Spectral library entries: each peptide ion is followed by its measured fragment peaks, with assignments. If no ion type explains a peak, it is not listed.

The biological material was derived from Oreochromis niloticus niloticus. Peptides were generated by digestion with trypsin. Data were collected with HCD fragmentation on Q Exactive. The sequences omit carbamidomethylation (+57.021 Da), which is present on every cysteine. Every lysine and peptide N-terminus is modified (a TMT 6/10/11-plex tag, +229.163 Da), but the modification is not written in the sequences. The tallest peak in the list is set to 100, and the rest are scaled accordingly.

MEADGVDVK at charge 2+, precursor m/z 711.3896
230.171 [100] <intact tag>
333.217 [8] <a1>
361.211 [12] <b1>
376.276 [55] <y1>
462.260 [6] <a2>
475.345 [42] <y2>
490.255 [14] <b2>
590.375 [9] <y3>
676.320 [26] <b4>
702.381 [2] <p-H2O(2+)>
733.338 [7] <b5>
746.463 [19] <y5>
832.407 [3] <b6>
861.486 [5] <y6>
932.520 [7] <y7>
947.436 [24] <b7>
1061.564 [5] <y8>
Probability correct: 99%

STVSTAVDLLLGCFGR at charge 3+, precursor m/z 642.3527
120.081 [100] <Imm-F>
133.043 [11] <Imm-C(cam)>
158.092 [12] <y1-NH3>
171.113 [8] <int(AV)>
173.092 [6] <int(TA)>
175.119 [19] <y1>
201.123 [9] <int(TV)>
215.102 [6] <int(VD)>
218.059 [8] <int(GC)>
229.118 [7] <int(DL)>
230.170 [48] <intact tag>
286.139 [8] <int(AVD)>
362.182 [8] <y3-NH3>
379.209 [7] <y3>
418.250 [11] <b2>
489.322 [7] <a3>
517.317 [17] <b3>
539.240 [6] <y4>
586.340 [6] <b4-H2O>
596.261 [61] <y5>
604.350 [10] <b4>
687.387 [18] <b5-H2O>
705.398 [20] <b5>
709.344 [32] <y6>
776.435 [32] <b6>
822.424 [17] <y7>
990.529 [51] <b8>
1050.538 [10] <y9>
Probability correct: 99%

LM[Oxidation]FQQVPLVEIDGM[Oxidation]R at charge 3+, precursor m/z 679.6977
101.072 [48] <Imm-Q>
102.055 [30] <Imm-E>
104.053 [8] <Imm-M>
120.081 [100] <Imm-F>
175.119 [21] <y1>
230.170 [35] <intact tag>
310.213 [10] <int(VPL)>
315.178 [50] <y3-CH4SO>
343.254 [16] <b1>
379.176 [16] <y3>
439.257 [8] <int(PLVE)>
490.291 [69] <b2>
543.292 [11] <y5-CH4SO>
607.290 [9] <y5>
637.359 [27] <b3>
672.333 [19] <y6-CH4SO>
701.419 [10] <b4-CH4SO>
736.334 [11] <y6>
765.418 [34] <b4>
771.401 [17] <y7-CH4SO>
829.479 [18] <b5-CH4SO>
835.397 [11] <y7>
884.483 [8] <y8-CH4SO>
893.476 [40] <b5>
981.538 [85] <y9-CH4SO>
992.550 [11] <b6>
1045.535 [29] <y9>
Probability correct: 99%